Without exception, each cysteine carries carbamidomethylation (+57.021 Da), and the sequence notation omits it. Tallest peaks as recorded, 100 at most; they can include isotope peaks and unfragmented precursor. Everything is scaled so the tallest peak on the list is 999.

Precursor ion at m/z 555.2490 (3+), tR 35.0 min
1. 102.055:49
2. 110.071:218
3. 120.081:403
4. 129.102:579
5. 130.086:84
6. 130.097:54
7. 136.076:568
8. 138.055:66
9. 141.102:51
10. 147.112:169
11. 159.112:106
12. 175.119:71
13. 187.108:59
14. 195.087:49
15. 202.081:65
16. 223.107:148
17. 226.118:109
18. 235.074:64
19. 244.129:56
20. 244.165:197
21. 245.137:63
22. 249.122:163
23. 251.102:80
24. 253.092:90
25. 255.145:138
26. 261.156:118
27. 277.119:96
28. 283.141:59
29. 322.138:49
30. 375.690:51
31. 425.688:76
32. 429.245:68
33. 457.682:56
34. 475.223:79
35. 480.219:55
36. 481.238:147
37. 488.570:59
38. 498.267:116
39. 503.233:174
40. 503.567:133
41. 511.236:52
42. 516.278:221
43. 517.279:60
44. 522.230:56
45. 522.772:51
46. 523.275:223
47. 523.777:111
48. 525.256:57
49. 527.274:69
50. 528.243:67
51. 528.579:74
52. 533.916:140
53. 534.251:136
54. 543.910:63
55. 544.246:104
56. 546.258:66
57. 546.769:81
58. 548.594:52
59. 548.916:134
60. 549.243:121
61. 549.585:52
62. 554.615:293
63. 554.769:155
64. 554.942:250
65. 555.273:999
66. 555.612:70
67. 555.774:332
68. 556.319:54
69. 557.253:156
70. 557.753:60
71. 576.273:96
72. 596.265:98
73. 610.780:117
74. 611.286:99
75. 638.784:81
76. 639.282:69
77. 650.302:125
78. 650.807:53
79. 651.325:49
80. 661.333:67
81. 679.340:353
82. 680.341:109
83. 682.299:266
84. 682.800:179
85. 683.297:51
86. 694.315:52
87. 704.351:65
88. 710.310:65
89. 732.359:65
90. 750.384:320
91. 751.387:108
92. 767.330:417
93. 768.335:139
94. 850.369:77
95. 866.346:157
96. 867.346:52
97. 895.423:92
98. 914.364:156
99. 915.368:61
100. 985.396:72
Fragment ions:
147.112	y1
261.156	y2
481.238	y4
596.265	y5
710.310	y6
767.330	y7
914.364	y8
457.682	y8++
985.396	y9
429.245	b5
516.278	b6
679.340	b7
750.384	b8
375.690	b8++
129.102	y1-H2O
130.086	y1-NH3
244.129	y2-NH3
850.369	y8-CH4SO
425.688	y8-CH4SO++
226.118	b3-NH3
498.267	b6-H2O
661.333	b7-H2O
732.359	b8-H2O
533.916	precursor-CH4SO+++
549.243	precursor-H2O+++
202.081	int. GGS
322.138	int. SYA
136.076	Y immonium
517.279	b6 isotope
534.251	precursor-CH4SO+++ isotope
680.341	b7 isotope
751.387	b8 isotope
768.335	y7 isotope
915.368	y8 isotope
Top candidate: KGGSVSYAM(ox)GNDGYNK
Confidence: almost certain, 99%
Not ruled out: -
Modified residues: oxidation on M9; Chemical formula: C69H106N20O26S; Share of listed intensity explained: 39%; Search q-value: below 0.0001; Order not shown by the fragments: K1-V5, G13-Y14

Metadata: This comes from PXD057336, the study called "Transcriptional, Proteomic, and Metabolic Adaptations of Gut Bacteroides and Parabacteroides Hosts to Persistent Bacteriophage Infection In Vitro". Digestion of the proteins employed trypsin. Precursors were fragmented using HCD; instrument: Orbitrap Exploris 480.